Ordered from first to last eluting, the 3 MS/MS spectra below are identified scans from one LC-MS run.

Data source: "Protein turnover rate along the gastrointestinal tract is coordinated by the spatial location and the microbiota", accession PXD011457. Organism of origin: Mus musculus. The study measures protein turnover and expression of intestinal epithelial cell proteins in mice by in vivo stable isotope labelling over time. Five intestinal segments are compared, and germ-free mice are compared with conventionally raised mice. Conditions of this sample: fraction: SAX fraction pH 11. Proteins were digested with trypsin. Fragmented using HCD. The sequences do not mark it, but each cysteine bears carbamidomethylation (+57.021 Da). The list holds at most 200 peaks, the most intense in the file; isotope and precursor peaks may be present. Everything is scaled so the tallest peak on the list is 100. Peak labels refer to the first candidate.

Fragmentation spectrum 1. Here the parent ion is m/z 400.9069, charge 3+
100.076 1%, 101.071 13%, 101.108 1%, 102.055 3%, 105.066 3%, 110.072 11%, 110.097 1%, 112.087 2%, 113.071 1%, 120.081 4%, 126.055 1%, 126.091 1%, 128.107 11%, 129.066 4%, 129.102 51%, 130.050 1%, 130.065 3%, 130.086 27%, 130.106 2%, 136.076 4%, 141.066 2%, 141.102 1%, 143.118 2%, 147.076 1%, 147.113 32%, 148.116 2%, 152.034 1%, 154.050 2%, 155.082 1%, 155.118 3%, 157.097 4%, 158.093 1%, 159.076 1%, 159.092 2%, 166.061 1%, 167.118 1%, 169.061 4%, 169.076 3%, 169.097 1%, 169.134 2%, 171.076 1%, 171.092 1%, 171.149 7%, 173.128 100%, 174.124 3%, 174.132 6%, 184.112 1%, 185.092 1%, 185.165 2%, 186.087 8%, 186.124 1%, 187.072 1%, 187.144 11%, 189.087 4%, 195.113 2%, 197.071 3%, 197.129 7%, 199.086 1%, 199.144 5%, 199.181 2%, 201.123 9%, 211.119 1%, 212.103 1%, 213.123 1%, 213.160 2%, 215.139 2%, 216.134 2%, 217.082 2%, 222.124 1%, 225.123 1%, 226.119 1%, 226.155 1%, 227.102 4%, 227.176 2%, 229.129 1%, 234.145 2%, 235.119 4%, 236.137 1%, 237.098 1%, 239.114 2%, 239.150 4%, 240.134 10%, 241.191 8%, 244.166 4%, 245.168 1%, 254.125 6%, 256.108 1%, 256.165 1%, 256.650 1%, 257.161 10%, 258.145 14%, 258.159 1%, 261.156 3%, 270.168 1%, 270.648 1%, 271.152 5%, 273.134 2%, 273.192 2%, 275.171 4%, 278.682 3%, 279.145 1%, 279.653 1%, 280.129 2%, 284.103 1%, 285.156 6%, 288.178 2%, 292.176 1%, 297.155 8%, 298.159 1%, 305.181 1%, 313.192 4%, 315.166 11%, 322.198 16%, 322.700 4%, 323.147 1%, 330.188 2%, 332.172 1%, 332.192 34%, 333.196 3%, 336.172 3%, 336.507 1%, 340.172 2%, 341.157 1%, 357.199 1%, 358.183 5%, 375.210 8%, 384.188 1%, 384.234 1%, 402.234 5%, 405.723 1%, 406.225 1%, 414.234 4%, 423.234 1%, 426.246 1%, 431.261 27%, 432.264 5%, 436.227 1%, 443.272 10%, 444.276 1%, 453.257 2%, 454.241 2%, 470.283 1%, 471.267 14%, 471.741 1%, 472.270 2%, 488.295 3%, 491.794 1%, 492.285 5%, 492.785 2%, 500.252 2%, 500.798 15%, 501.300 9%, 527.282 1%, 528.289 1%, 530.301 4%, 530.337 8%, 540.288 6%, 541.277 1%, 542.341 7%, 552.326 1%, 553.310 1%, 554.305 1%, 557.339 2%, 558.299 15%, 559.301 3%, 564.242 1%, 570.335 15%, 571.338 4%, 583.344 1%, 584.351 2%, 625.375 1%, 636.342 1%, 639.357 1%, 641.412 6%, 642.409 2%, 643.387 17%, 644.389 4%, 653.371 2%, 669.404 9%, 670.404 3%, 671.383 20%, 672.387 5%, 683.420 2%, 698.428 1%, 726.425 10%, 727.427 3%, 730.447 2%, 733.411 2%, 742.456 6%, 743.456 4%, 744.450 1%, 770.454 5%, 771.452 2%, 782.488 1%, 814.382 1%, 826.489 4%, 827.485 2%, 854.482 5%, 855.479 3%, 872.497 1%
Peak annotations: 101.071: imm. Q, 101.108: imm. K, 112.087: imm. R-NH3, 129.102: y1-H2O, 130.086: y1-NH3, 147.113: y1, 148.116: y1 isotope, 157.097: internal-VG, 158.093: internal-GQ-CO, 171.149: internal-VV-CO, 173.128: a2, 174.132: a2 isotope, 185.165: internal-LV-CO, 186.087: internal-GQ, 199.144: internal-VV, 201.123: b2, 213.160: internal-LV, 216.134: y4^2+, 236.137: b4^2+, 256.165: internal-VVG, 257.161: y2-H2O, 258.145: y2-NH3, 270.648: b5-H2O^2+, 271.152: internal-NR, 275.171: y2, 279.653: b5^2+, 285.156: internal-VGQ, 297.155: b3-H2O, 298.159: b3-H2O isotope, 315.166: b3, 332.192: y3, 333.196: y3 isotope, 340.172: internal-NRS-H2O, 358.183: internal-NRS, 384.234: internal-INR, 414.234: y4-NH3, 431.261: y4, 432.264: y4 isotope, 443.272: a4, 444.276: a4 isotope, 453.257: b4-H2O, 454.241: b4-NH3, 471.267: b4, 472.270: b4 isotope, 491.794: y9-H2O^2+, 492.285: y9-NH3^2+, 492.785: y9-NH3^2+ isotope, 500.798: y9^2+, 501.300: y9^2+ isotope, 530.301: a5, 540.288: b5-H2O, 541.277: b5-NH3, 557.339: y10^2+, 558.299: b5, 559.301: b5 isotope, 643.387: a6, 644.389: a6 isotope, 653.371: b6-H2O, 671.383: b6, 672.387: b6 isotope, 730.447: y7, 742.456: a7, 743.456: a7 isotope, 770.454: b7, 771.452: b7 isotope
Interpretation: SINRSLVVGQK - very strong
Formula: C51H93N17O16 | Organism: Mus musculus | Order not shown by the fragments: none

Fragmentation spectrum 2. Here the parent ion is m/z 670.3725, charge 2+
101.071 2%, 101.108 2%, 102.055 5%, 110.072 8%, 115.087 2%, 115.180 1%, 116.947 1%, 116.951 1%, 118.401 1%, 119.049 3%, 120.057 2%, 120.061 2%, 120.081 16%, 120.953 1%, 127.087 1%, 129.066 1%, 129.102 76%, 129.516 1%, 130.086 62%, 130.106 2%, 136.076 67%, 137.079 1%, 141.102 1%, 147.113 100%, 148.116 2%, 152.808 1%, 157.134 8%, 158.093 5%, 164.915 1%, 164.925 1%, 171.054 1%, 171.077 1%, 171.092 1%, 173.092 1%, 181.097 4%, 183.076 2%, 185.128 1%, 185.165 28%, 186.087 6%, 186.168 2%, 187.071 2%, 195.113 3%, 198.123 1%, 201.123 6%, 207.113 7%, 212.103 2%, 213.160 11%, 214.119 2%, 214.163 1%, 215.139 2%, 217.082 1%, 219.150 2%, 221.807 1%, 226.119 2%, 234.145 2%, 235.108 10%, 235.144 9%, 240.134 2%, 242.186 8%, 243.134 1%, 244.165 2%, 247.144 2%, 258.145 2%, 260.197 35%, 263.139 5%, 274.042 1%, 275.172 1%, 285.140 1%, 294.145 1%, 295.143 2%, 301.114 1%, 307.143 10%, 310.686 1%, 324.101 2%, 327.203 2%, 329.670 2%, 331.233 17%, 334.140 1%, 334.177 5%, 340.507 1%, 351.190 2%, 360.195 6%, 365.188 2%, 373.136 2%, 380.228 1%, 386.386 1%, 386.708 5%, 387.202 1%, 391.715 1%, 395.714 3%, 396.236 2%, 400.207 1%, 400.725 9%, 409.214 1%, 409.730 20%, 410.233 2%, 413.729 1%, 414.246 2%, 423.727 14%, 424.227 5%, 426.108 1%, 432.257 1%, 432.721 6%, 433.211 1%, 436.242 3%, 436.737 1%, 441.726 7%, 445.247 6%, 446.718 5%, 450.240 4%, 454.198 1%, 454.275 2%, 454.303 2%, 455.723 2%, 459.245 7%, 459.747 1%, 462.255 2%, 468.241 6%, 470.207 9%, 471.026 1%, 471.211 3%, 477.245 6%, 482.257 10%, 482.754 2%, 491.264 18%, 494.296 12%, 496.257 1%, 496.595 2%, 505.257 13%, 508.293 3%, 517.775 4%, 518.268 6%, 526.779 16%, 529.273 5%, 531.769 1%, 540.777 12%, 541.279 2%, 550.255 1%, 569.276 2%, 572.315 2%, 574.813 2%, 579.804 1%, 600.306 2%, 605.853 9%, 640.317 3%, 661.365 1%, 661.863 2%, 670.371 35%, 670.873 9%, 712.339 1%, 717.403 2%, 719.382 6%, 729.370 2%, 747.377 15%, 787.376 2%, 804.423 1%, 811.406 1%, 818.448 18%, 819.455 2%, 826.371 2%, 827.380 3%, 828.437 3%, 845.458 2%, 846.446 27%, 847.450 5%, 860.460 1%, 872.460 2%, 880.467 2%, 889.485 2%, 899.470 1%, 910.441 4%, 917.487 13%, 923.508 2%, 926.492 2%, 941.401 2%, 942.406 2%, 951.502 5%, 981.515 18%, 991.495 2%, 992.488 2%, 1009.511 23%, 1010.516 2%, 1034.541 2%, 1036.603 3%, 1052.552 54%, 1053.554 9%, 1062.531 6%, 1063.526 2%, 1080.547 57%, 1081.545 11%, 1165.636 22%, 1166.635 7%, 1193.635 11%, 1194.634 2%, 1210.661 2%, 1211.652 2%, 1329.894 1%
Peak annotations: 101.108: imm. K, 102.055: a1, 120.081: imm. F, 129.102: y1-H2O, 130.086: y1-NH3, 130.106: y1-H2O isotope, 136.076: imm. Y, 137.079: imm. Y isotope, 147.113: y1, 148.116: y1 isotope, 157.134: internal-AI-CO, 185.128: internal-AI, 187.071: internal-DA, 207.113: internal-YA-CO, 219.150: internal-FV-CO, 235.108: internal-YA, 235.144: internal-VY-CO, 240.134: b2-H2O, 242.186: y2-H2O, 247.144: internal-FV, 258.145: b2, 260.197: y2, 263.139: internal-VY, 331.233: y3, 334.140: internal-DAF, 334.177: internal-VYA, 365.188: b6-H2O^2+, 396.236: b3-H2O, 414.246: b3, 423.727: b7^2+, 424.227: b7^2+ isotope, 433.211: internal-DAFV, 494.296: y4, 496.257: b8-H2O^2+, 505.257: b8^2+, 529.273: b4, 531.769: b9-H2O^2+, 540.777: b9^2+, 541.279: b9^2+ isotope, 572.315: a5, 600.306: b5, 605.853: y10^2+, 661.365: p-H2O^2+, 661.863: p-NH3^2+, 670.371: p^2+, 670.873: p^2+ isotope, 719.382: a6, 729.370: b6-H2O, 747.377: b6, 818.448: a7, 819.455: a7 isotope, 828.437: b7-H2O, 846.446: b7, 847.450: b7 isotope, 926.492: y8, 981.515: a8, 991.495: b8-H2O, 992.488: b8-NH3, 1009.511: b8, 1010.516: b8 isotope, 1052.552: a9, 1053.554: a9 isotope, 1062.531: b9-H2O, 1063.526: b9-H2O isotope, 1080.547: b9, 1081.545: b9 isotope, 1165.636: a10, 1166.635: a10 isotope, 1193.635: b10, 1194.634: b10 isotope
Interpretation: EKRDAFVYAIK - very strong
Formula: C62H98N16O17 | Organism: Mus musculus | Order not shown by the fragments: none
Probably co-isolated: LVNADGEAVYCK, 2+, precursor 669.82. Ions: 213.160: b2, 307.143: y2, 327.203: b3, 470.207: y3, 569.276: y4, 640.317: y5, 826.371: y7, 941.401: y8

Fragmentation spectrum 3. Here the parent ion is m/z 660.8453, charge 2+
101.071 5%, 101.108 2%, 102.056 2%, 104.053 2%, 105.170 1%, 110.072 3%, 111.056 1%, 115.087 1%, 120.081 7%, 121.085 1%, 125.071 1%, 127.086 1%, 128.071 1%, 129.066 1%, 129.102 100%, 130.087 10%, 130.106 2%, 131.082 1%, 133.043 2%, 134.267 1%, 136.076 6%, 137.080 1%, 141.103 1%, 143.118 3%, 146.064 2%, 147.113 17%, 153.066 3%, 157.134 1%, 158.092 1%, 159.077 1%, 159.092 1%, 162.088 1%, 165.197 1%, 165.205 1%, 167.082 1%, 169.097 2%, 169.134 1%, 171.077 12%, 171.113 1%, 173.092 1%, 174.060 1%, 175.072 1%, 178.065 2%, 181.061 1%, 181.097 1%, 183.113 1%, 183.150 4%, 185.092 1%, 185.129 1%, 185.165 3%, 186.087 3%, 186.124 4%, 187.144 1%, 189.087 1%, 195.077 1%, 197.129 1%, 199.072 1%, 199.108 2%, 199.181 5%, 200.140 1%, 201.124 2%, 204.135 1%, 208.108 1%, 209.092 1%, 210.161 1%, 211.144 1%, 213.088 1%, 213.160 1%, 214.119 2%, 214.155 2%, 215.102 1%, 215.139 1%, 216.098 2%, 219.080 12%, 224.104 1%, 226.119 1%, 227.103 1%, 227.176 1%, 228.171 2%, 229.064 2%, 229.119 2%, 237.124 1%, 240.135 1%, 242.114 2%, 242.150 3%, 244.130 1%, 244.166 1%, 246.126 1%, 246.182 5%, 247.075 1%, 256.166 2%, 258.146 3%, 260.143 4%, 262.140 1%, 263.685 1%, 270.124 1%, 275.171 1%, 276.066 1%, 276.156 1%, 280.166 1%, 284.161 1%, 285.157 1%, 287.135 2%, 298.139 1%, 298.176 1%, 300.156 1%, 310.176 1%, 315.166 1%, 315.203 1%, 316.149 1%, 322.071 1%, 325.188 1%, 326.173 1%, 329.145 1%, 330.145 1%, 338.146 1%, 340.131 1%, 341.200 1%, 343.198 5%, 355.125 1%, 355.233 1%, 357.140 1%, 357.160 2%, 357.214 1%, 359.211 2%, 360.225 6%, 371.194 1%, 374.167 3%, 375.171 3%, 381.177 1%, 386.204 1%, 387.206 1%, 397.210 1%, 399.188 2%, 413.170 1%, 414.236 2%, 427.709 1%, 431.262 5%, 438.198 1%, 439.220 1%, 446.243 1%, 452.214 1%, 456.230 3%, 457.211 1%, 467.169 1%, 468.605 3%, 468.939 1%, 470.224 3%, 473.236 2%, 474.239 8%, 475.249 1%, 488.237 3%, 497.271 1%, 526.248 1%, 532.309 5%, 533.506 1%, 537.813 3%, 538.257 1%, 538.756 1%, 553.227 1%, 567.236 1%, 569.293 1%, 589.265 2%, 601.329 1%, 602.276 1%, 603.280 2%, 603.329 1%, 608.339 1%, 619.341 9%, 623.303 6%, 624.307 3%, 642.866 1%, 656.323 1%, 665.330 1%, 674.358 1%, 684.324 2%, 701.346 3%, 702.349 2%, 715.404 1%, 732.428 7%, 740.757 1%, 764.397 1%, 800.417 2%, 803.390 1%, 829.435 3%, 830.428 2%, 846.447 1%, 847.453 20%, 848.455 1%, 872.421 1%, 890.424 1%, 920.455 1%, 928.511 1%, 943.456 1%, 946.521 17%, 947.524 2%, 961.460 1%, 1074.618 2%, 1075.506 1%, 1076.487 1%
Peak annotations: 101.108: imm. K, 104.053: imm. M, 129.102: y1-H2O, 130.087: y1-NH3, 130.106: y1-H2O isotope, 147.113: y1, 219.080: a2, 228.171: y2-H2O, 229.064: b2-H2O, 246.182: y2, 247.075: b2, 285.157: internal-ANV, 287.135: internal-TAN, 298.139: internal-DLS-H2O, 310.176: y6^2+, 316.149: internal-DLS, 343.198: y3-NH3, 357.160: b3-H2O, 359.211: internal-MKV, 360.225: y3, 374.167: internal-STAN, 386.204: internal-TANV, 414.236: y4-NH3, 431.262: y4, 446.243: a4, 456.230: b4-H2O, 457.211: b4-NH3, 474.239: b4, 532.309: y5, 537.813: y10^2+, 538.257: b10^2+, 538.756: b10^2+ isotope, 589.265: b5, 601.329: y6-H2O, 603.329: y11^2+, 619.341: y6, 715.404: y7-NH3, 732.428: y7, 829.435: y8-H2O, 847.453: y8, 848.455: y8 isotope, 872.421: b8-H2O, 890.424: b8, 928.511: y9-H2O, 943.456: b9-H2O, 946.521: y9, 947.524: y9 isotope, 961.460: b9, 1074.618: y10, 1075.506: b10
Interpretation: DMKVDLSTANVK - very strong
Formula: C55H97N15O20S | Organism: Mus musculus | Order not shown by the fragments: none